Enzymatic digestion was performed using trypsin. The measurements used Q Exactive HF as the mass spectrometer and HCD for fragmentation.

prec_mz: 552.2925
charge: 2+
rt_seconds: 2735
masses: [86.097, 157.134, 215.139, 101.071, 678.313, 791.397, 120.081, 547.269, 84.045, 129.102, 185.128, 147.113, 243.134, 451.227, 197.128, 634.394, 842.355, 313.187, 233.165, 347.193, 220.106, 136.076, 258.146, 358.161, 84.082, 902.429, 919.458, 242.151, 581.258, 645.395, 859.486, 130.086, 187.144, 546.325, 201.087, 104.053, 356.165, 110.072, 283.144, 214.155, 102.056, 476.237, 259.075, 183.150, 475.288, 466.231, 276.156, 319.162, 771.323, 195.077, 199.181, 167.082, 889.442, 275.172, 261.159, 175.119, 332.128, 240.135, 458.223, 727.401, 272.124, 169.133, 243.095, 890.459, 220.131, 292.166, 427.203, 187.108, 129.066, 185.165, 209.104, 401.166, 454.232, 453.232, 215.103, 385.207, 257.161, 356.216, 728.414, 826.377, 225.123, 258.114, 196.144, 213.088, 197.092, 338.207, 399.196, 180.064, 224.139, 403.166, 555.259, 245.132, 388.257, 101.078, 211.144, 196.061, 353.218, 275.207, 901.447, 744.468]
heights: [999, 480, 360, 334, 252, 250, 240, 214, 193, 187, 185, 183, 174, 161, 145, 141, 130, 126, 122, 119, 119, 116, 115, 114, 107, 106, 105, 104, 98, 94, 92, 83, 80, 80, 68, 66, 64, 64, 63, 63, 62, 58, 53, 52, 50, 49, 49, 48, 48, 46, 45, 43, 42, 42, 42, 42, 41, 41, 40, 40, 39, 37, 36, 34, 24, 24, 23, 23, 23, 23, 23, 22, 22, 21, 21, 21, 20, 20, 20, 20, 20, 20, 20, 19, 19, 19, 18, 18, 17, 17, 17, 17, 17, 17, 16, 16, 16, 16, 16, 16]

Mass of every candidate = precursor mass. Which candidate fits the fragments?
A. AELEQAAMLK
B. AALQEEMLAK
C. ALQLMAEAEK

Candidate C, ALQLMAEAEK. Matched b and y ions by option: 2 for A, 1 for B and 10 for C.

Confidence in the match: 0.99
Marked peaks:
ion	m/z
immonium E-H2O	84.045
immonium K-NH3	84.082
immonium L/I	86.097
immonium Q	101.071
immonium E	102.056
immonium M	104.053
y1-H2O	129.102
y1-NH3	130.086
y1	147.113
a2	157.134
b2	185.128
internal AE	201.087
internal LQ-CO	214.155
internal LQ	242.151
internal LM	245.132
y2-H2O	258.146
internal AEA	272.124
y2	276.156
b3	313.187
internal MAE	332.128
y3	347.193
internal AEAE	401.166
internal MAEA	403.166
y8-H2O^2	451.227
y4-H2O	458.223
y4	476.237
y5	547.269
y6	678.313
y7	791.397
y8-H2O	901.447
y8-NH3	902.429
y8	919.458
Likely co-fragmented peptide: LEDVVASIQK (2+), giving b2 243.134, y2 275.172, b3 358.161, y3 388.257, y4 475.288, y5 546.325, y6 645.395, y8 859.486